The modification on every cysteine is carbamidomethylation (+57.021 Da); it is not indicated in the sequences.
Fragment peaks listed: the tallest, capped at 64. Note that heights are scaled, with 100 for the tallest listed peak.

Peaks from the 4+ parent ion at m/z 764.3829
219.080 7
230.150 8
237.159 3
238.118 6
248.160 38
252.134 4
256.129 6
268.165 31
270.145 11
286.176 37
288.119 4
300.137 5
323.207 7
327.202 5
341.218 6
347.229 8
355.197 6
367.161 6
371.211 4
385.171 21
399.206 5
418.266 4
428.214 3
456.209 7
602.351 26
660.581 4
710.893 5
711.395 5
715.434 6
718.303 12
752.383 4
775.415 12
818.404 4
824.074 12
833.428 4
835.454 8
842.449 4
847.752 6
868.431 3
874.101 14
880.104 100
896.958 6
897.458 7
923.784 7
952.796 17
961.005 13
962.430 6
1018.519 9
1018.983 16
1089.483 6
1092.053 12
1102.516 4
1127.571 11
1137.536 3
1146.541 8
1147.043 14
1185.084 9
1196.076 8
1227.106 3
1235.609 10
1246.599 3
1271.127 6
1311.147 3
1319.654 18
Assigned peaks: 248.160 = y2 +TK | 347.229 = y3 +V | 418.266 = y4 +A | 602.351 = y6 +PS | 715.434 = y7 +L | 710.893 = y13²⁺ | 775.415 = y14²⁺ +E | 896.958 = y16²⁺ +QD | 961.005 = y17²⁺ +K | 1018.519 = y18²⁺ +D | 1092.053 = y19²⁺ +F | 1127.571 = y20²⁺ +A | 1185.084 = y21²⁺ +D | 1235.609 = y22²⁺ +T | 824.074 = y22³⁺ | 1271.127 = y23²⁺ +A | 847.752 = y23³⁺ | 1319.654 = y24²⁺ +P | 880.104 = y24³⁺ | 923.784 = y25³⁺ +M | 952.796 = y26³⁺ +S | 286.176 = b3 +VVS | 230.150 = y2-H2O | 1311.147 = y24-NH3²⁺ | 268.165 = b3-H2O | 399.206 = b4-H2O | 219.080 = SM internal | 238.118 = PSA-H2O internal | 252.134 = PAT-H2O internal | 256.129 = PSA internal | 270.145 = PAT internal | 288.119 = ATD internal | 300.137 = MPA internal | 355.197 = PSAV internal | 385.171 = PATD internal | 456.209 = PATDA internal | 711.395 = y13²⁺ iso1 | 897.458 = y16²⁺ iso1
Peptide: VVSMPATDAFDKQDEAYRESVLPSAVTK
Assignment confidence: confident
Could also be: none found
Modifications: none
Elemental formula: C133H212N34O46S
Calculated mass: 3053.5016 Da
Intensity explained: 76%
Bonds covered: 18 of 27
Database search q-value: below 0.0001
Protein match: Transketolase (tktA, B6EMW0)
Neutral mass: 3053.502 Da

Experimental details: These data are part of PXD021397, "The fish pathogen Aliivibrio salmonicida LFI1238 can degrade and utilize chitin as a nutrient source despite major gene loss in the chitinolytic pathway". The sample analysed here came from Aliivibrio salmonicida LFI1238. Sample details: strain: LFI1238; medium: minimal medium with 1% beta-chitin as sole carbon source; time: mid-exponential phase. enzyme=trypsin. Spectra from Q Exactive, fragmentation method HCD.